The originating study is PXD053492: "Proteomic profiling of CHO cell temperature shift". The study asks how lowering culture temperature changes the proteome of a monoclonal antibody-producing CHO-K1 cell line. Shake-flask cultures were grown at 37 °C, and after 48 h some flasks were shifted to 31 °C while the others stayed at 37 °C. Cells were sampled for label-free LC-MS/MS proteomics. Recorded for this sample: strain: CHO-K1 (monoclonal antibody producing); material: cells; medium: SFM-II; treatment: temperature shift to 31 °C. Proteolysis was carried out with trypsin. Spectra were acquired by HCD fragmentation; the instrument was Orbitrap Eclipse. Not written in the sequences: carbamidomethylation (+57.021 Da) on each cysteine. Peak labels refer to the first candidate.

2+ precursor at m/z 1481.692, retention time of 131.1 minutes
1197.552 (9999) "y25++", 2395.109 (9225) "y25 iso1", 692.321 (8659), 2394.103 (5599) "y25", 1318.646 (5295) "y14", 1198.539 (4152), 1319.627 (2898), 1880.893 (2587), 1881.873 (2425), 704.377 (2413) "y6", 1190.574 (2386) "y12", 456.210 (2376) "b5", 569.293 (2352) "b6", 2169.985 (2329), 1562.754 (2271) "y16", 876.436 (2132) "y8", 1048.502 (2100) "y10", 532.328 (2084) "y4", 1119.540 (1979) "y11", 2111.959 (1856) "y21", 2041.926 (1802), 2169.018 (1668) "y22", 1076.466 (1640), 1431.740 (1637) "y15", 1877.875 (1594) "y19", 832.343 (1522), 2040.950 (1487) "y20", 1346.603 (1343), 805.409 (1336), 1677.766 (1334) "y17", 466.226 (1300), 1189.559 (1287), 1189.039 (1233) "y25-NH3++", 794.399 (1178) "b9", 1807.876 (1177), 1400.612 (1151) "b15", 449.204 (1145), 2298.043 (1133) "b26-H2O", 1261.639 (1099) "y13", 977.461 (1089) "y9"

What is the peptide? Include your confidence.
VGDSPIPGAGAYAEDMIGAAAATGDGDILMR - 99%

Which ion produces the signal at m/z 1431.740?
The signal at m/z 1431.740 is annotated y15: the last 15 residues (IGAAAATGDGDILMR), charge 1+.